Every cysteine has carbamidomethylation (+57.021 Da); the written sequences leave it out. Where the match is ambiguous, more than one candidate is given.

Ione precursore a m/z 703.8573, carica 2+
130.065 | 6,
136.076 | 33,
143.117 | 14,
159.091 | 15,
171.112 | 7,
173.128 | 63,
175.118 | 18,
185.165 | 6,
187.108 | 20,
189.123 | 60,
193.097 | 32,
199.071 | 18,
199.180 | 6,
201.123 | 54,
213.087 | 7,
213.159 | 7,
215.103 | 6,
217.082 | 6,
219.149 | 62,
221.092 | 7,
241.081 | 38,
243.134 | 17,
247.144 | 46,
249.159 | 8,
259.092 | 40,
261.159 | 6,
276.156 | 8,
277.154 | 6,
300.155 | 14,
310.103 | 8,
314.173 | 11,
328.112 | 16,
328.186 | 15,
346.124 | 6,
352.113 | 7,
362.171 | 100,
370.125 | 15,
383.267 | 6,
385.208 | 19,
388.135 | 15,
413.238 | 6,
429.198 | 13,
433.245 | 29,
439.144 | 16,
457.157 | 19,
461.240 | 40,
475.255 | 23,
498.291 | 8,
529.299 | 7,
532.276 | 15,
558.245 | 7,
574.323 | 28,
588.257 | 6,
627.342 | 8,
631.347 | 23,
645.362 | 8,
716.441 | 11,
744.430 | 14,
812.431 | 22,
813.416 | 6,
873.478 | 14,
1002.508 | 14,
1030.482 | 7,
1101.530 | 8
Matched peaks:
m/z 189.123: y2 +LG
m/z 276.156: y3 +S
m/z 247.144: b2 +FV
m/z 362.171: b3 +D
m/z 461.240: b4 +V
m/z 574.323: b5 +L
m/z 631.347: b6 +G
m/z 744.430: b7 +L
m/z 873.478: b8 +E
m/z 1002.508: b9 +E
m/z 171.112: y2-H2O
m/z 219.149: a2
m/z 433.245: a4
m/z 300.155: internal GLE
m/z 314.173: internal VDV
m/z 328.112: internal EES-H2O
m/z 328.186: internal DVL
m/z 346.124: internal EES
m/z 370.125: internal EEE-H2O
m/z 383.267: internal VLGL
m/z 385.208: internal DVLG
m/z 388.135: internal EEE
m/z 413.238: internal LGLE
m/z 429.198: internal GLEE
Sequence: FVDVLGLEEESLG [near certain, 99%]
Modified residues: none
Molecular formula: C63H99N13O23
Mass error: +1.7 ppm
Intensity explained: 49%
Bond coverage: 10 of 12
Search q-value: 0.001
From protein: Ubiquitin carboxyl-terminal hydrolase isozyme L1 (UCHL1, P09936)
Organism: Homo sapiens
Neutral mass: 1405.700 Da

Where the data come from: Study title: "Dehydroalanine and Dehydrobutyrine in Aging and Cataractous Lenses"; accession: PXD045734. Sample: Homo sapiens. Protease used: trypsin. Instrument: Q Exactive; fragmentation: HCD.